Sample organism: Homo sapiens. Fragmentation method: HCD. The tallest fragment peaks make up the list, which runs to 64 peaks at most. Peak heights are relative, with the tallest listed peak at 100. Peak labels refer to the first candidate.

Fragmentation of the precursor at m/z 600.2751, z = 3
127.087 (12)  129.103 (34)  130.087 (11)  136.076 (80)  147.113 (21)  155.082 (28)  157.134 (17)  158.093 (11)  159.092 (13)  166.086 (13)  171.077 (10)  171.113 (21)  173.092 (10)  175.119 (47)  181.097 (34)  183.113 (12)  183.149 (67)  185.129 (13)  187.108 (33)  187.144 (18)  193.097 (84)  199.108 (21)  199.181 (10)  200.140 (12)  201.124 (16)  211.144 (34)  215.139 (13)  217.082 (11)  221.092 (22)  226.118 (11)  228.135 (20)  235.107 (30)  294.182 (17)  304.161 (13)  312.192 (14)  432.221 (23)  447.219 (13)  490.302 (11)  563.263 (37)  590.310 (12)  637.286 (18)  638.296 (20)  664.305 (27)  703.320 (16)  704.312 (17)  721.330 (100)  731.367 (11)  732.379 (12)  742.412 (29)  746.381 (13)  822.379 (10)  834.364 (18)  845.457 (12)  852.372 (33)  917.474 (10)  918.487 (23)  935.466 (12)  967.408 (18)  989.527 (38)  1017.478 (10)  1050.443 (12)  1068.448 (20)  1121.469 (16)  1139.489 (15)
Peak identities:
mz,ion
175.119,y1 +R
304.161,y2 +E
432.221,y3 +Q
563.263,y4 +M
664.305,y5 +T
721.330,y6 +G
852.372,y7 +M
967.408,y8 +D
1068.448,y9 +T
1139.489,y10 +A
221.092,b2 +GY
731.367,b7
158.093,y1-NH3
703.320,y6-H2O
704.312,y6-NH3
834.364,y7-H2O
1050.443,y9-H2O
1121.469,y10-H2O
193.097,a2
155.082,AT-H2O internal
157.134,LA-CO internal
171.113,PT-CO internal
173.092,AT internal
181.097,PT-H2O internal
185.129,LA internal
187.144,TL-CO internal
199.108,PT internal
215.139,TL internal
217.082,TD internal
226.118,QP internal
294.182,PTL-H2O internal
312.192,PTL internal
136.076,Y immonium
Proposed sequence: GYQPTLATDMGTMQER
Confidence in the match: confident, 99%
Modified residues: none | Formula: C74H119N21O27S2 | Calculated monoisotopic mass: 1797.8026 Da | Share of listed intensity explained: 59% | Protein's organism: Homo sapiens | Residues the ladder does not order: G1-Y2, Q3-L6